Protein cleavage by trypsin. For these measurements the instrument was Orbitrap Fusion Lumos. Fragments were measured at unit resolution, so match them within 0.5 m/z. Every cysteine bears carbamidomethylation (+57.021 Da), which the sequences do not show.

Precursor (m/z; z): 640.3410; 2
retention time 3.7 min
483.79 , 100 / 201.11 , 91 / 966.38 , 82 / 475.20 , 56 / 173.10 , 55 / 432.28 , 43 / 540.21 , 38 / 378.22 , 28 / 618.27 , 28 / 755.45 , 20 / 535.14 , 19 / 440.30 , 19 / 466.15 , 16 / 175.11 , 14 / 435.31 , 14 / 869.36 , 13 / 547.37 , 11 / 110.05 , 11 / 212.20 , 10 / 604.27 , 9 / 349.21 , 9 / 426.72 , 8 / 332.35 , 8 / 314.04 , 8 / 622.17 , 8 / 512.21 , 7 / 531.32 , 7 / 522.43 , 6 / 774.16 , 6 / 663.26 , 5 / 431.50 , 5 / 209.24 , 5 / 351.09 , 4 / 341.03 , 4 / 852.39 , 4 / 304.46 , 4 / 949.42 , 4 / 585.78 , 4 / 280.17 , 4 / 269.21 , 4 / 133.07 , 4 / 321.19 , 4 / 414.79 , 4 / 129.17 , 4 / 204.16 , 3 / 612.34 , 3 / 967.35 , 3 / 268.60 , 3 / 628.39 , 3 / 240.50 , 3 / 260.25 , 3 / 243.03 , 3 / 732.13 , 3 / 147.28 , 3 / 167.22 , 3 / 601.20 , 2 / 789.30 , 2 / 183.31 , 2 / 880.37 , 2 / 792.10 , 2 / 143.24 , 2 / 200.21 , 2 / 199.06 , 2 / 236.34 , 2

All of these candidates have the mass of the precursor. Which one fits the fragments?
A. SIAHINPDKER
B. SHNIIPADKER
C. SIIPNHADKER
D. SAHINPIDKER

Answer C: SIIPNHADKER.

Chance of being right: 99%
Fragment matches:
m/z 175.11: y1 +R
m/z 432.28: y3 +KE
m/z 547.37: y4 +D
m/z 618.27: y5 +A
m/z 755.45: y6 +H
m/z 378.22: y6++
m/z 869.36: y7 +N
m/z 435.31: y7++
m/z 966.38: y8 +P
m/z 483.79: y8++
m/z 540.21: y9++ +I
m/z 201.11: b2 +SI
m/z 601.20: y5-NH3
m/z 852.39: y7-NH3
m/z 949.42: y8-NH3
m/z 173.10: a2
m/z 110.05: imm. H
m/z 967.35: y8 isotope